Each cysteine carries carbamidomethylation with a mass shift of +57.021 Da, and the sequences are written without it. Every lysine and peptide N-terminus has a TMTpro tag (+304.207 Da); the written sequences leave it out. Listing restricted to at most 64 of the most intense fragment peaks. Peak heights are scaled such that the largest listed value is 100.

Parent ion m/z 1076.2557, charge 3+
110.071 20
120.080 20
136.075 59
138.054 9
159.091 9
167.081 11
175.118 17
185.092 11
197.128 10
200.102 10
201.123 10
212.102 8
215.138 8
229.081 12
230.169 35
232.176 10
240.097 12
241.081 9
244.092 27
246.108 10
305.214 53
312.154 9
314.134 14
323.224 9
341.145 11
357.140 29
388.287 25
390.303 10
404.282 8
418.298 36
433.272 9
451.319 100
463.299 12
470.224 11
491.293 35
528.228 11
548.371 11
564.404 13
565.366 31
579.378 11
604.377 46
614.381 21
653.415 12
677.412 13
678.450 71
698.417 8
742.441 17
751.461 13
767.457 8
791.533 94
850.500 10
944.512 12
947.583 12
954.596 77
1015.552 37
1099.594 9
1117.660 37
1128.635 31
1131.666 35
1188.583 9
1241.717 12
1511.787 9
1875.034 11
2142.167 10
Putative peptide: LFLIYYISAQQAPSEVDLEQYK (confidence 99%)
Modifications: only the fixed ones; Molecular formula: C139[13C]14H234N28[15N]4O43; Theoretical neutral mass: 3225.7459 Da; Precursor error: -0.2 ppm; From protein: Sec1 family domain-containing protein 1 (Scfd1, Q8BRF7); Protein positions: 453-474; Neutral mass: 3225.745 Da; Order not shown by the fragments: I7-A12, P13-V16, D17-E19
Labelled peaks:
110.071 20 unassigned
120.080 20 imm. F
136.075 59 imm. Y
138.054 9 unassigned
159.091 9 unassigned
167.081 11 PS-H2O internal
175.118 17 unassigned
185.092 11 PS internal
197.128 10 unassigned
200.102 10 AQ internal
201.123 10 IS internal
212.102 8 unassigned
215.138 8 unassigned
229.081 12 unassigned
230.169 35 unassigned
232.176 10 unassigned
240.097 12 unassigned
241.081 9 unassigned
244.092 27 unassigned
246.108 10 unassigned
305.214 53 cleaved tag
312.154 9 unassigned
314.134 14 PSE internal
323.224 9 unassigned
341.145 11 unassigned
357.140 29 unassigned
388.287 25 unassigned
390.303 10 a1
404.282 8 unassigned
418.298 36 b1
433.272 9 unassigned
451.319 100 y1
463.299 12 unassigned
470.224 11 unassigned
491.293 35 unassigned
528.228 11 PSEVD internal
548.371 11 unassigned
564.404 13 unassigned
565.366 31 b2
579.378 11 unassigned
604.377 46 unassigned
614.381 21 y2
653.415 12 unassigned
677.412 13 unassigned
678.450 71 b3
698.417 8 unassigned
742.441 17 y3
751.461 13 unassigned
767.457 8 unassigned
791.533 94 b4
850.500 10 unassigned
944.512 12 unassigned
947.583 12 unassigned
954.596 77 b5
1015.552 37 unassigned
1099.594 9 y6
1117.660 37 b6
1128.635 31 unassigned
1131.666 35 unassigned
1188.583 9 unassigned
1241.717 12 unassigned
1511.787 9 y10
1875.034 11 unassigned
2142.167 10 unassigned
Apparently also in the isolation window: WLPAGDALLQM[+15.9949]ITIHLPSPVTAQK (3+), giving y2 579.378, b2 604.377, y4 751.461, b6 944.512, y6 947.583, b7 1015.552, b8 1128.635, y8 1131.666, b9 1241.717

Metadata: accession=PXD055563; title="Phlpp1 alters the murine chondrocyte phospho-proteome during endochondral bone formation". organism=Mus musculus. Experimental condition: material: chondrocytes; extract: total protein (unenriched); fraction: 02. The digesting enzyme was trypsin. The peptides were measured on Orbitrap Fusion Lumos.